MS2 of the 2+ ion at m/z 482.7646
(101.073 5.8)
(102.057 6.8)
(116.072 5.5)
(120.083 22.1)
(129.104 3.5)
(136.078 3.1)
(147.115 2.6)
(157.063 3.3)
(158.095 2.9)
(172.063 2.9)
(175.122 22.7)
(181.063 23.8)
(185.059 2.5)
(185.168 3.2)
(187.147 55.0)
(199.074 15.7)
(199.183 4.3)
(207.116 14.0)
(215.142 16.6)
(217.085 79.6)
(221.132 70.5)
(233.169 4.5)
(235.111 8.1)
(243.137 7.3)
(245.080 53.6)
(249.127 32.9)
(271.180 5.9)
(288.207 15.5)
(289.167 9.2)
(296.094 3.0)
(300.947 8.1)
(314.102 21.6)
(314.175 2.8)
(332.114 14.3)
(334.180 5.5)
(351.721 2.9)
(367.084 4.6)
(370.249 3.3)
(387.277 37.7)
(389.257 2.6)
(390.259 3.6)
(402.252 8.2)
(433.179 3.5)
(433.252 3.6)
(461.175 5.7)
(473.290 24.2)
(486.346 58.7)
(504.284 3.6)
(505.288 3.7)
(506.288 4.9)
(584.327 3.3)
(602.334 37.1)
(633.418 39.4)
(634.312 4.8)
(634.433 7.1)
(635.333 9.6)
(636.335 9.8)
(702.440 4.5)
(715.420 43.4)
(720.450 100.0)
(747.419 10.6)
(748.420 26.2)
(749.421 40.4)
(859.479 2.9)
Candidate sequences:
1. DESFVVIR (99%)
Theoretical neutral mass: 963.5025 Da; Matched intensity: 49%; Cleavages seen: 6 of 7; Order not fixed by the main ion series: D1-E2
Interpreted peaks:
(101.073 5.8) "?"
(102.057 6.8) "imm(E)"
(116.072 5.5) "?"
(120.083 22.1) "imm(F)"
(129.104 3.5) "?"
(136.078 3.1) "?"
(147.115 2.6) "?"
(157.063 3.3) "?"
(158.095 2.9) "y1-NH3"
(172.063 2.9) "?"
(175.122 22.7) "y1"
(181.063 23.8) "?"
(185.059 2.5) "?"
(185.168 3.2) "?"
(187.147 55.0) "?"
(199.074 15.7) "?"
(199.183 4.3) "?"
(207.116 14.0) "internal-SF-CO"
(215.142 16.6) "?"
(217.085 79.6) "a2"
(221.132 70.5) "?"
(233.169 4.5) "?"
(235.111 8.1) "internal-SF"
(243.137 7.3) "?"
(245.080 53.6) "b2"
(249.127 32.9) "?"
(271.180 5.9) "y2-NH3"
(288.207 15.5) "y2"
(289.167 9.2) "?"
(296.094 3.0) "?"
(300.947 8.1) "?"
(314.102 21.6) "b3-H2O"
(314.175 2.8) "?"
(332.114 14.3) "b3"
(334.180 5.5) "internal-SFV"
(351.721 2.9) "y6-H2O²⁺"
(367.084 4.6) "?"
(370.249 3.3) "y3-NH3"
(387.277 37.7) "y3"
(389.257 2.6) "?"
(390.259 3.6) "?"
(402.252 8.2) "?"
(433.179 3.5) "?"
(433.252 3.6) "internal-SFVV"
(461.175 5.7) "b4-H2O"
(473.290 24.2) "?"
(486.346 58.7) "y4"
(504.284 3.6) "?"
(505.288 3.7) "?"
(506.288 4.9) "?"
(584.327 3.3) "?"
(602.334 37.1) "?"
(633.418 39.4) "y5"
(634.312 4.8) "?"
(634.433 7.1) "?"
(635.333 9.6) "?"
(636.335 9.8) "?"
(702.440 4.5) "y6-H2O"
(715.420 43.4) "?"
(720.450 100.0) "y6"
(747.419 10.6) "?"
(748.420 26.2) "?"
(749.421 40.4) "?"
(859.479 2.9) "?"
Further peaks fit a co-eluting peptide: TFIEALGGR/2 at m/z 482.28, with b2 249.127, y3 289.167, y4 402.252, y5 473.290, y6 602.334, y7 715.420

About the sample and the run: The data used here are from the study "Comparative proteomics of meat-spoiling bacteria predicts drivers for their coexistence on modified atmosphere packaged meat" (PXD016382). Experimental condition: material: bacterial cells; medium: meat simulation medium; time: exponential growth phase. Digestion enzyme: trypsin. The instrument was Q Exactive HF-X, and the fragmentation method was HCD.